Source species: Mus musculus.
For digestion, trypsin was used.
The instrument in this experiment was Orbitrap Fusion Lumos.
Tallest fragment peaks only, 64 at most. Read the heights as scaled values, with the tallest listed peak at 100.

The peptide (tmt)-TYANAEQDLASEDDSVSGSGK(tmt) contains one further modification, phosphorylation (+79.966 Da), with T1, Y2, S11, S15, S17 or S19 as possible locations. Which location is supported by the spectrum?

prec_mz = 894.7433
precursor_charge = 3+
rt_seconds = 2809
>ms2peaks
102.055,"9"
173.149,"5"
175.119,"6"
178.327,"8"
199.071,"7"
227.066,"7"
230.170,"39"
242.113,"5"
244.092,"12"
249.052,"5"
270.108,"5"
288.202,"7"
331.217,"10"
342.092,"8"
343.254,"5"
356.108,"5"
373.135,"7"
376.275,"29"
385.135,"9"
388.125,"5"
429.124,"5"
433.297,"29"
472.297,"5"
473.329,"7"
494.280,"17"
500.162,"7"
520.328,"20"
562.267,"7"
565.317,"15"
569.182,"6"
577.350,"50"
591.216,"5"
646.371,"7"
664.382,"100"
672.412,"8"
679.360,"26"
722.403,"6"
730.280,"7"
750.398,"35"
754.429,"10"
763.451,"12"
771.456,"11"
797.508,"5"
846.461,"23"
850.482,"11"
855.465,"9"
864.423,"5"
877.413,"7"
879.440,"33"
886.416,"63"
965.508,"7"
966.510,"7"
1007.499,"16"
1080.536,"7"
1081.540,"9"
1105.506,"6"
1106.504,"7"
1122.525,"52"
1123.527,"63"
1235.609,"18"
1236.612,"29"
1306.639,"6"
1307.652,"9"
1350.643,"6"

Position of the modification: S11. Written out: (tmt)-TYANAEQDLAS(ph)EDDSVSGSGK(tmt). Supporting ion data: y7 at 850.482, y8 at 965.508 and y9 at 1080.536. Fit: S11, not S15. Ion evidence (y5 at 664.382, y6 at 763.451 and y7 at 850.482) fits S11, not S17. Fits S11, not S19: y3 at 520.328, y4 at 577.350 and y5 at 664.382.

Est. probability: 99%
Matched peaks: 102.055 = imm E, 230.170 = intact tag, 244.092 = internal QD, 331.217 = b1, 373.135 = internal EQD, 376.275 = y1, 433.297 = y2, 494.280 = b2, 520.328 = y3, 565.317 = b3, 577.350 = y4, 646.371 = y5-H2O, 664.382 = y5, 679.360 = b4, 722.403 = a5, 750.398 = b5, 763.451 = y6, 850.482 = y7, 879.440 = b6, 965.508 = y8, 966.510 = y8 isotope, 1007.499 = b7, 1080.536 = y9, 1081.540 = y9 isotope, 1105.506 = b8-NH3, 1106.504 = b8-NH3 isotope, 1122.525 = b8, 1123.527 = b8 isotope, 1235.609 = b9, 1306.639 = b10, 1307.652 = b10 isotope